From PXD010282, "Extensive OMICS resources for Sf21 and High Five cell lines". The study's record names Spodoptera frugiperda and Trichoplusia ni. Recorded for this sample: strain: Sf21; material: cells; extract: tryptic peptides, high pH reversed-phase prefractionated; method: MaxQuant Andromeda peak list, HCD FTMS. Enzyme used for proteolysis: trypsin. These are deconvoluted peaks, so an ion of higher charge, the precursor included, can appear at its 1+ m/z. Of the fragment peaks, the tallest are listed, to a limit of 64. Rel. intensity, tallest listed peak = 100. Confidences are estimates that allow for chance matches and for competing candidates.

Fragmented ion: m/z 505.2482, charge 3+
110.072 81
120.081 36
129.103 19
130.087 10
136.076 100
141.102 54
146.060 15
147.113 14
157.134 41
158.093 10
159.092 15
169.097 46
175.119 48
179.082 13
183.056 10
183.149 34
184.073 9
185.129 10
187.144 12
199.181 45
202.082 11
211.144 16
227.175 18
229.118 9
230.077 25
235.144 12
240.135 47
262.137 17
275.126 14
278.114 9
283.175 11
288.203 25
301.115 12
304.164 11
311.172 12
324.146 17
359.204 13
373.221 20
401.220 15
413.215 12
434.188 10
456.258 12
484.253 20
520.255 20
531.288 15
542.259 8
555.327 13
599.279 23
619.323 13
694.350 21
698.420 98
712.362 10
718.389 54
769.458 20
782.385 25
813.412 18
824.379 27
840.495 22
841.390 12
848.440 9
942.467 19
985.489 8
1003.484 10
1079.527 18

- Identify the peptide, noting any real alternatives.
  NDAPLW[Trp->Kynurenin]TIDAHEK
Probability correct: 90%
Alternatives: none in contention

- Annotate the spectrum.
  [(110.072, "imm H"), (230.077, "b2"), (599.279, "y5"), (694.350, "y6-18"), (484.253, "y4"), (129.103, "y1-18"), (813.412, "y7"), (401.220, "int(PLW[Trp->Kynurenin])"), (159.092, "imm W"), (147.113, "y1"), (413.215, "y3"), (301.115, "b3"), (202.082, "a2"), (1003.484, "y8"), (712.362, "y6"), (130.087, "y1-17")]

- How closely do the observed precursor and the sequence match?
  m/z calculated: 505.2476. Resulting error: +1.3 ppm.

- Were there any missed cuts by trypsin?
  No missed cleavages.